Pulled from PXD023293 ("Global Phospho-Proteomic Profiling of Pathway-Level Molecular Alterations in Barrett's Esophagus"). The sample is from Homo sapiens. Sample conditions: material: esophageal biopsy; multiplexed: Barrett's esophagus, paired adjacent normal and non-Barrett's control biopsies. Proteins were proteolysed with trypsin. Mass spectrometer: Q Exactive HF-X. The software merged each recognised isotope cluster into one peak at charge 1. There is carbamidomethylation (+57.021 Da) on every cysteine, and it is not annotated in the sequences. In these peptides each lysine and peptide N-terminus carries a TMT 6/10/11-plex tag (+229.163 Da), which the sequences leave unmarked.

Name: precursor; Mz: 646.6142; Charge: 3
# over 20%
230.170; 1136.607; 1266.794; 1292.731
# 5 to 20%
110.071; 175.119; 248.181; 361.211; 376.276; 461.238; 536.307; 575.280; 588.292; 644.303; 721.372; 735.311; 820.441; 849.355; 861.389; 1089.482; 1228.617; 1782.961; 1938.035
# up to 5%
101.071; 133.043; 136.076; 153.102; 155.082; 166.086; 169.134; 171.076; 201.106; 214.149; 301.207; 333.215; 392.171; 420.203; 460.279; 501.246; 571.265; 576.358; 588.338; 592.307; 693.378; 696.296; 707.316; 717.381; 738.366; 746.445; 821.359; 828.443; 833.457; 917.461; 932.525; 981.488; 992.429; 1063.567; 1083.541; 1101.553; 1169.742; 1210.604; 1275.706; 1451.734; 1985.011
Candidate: ACNCNPMGSEPVGCR
Certainty: almost certain
Other contenders: none
Modified residues: only the fixed ones | Molecular formula: C72[13C]4H125N24[15N]O26S4 | Theoretical neutral mass: 1936.8215 Da | Precursor error: -0.4 ppm | Matched intensity: 29% | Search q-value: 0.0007 | Source protein: Laminin subunit gamma-2 (LAMC2, Q13753) | Taxon: Homo sapiens | Order not shown by the fragments: G8-E10, P11-V12, G13-C14
What each peak is: y1 (175.119) | y3 (392.171) | y5 (588.292) | y8 (861.389) | y9 (992.429) | y10 (1089.482) | b1 (301.207) | b2 (461.238) | b3 (575.280) | b4 (735.311) | b5 (849.355) | y5-NH3 (571.265) | a4 (707.316) | a5 (821.359) | immonium C(cam) (133.043) | whole tag (230.170)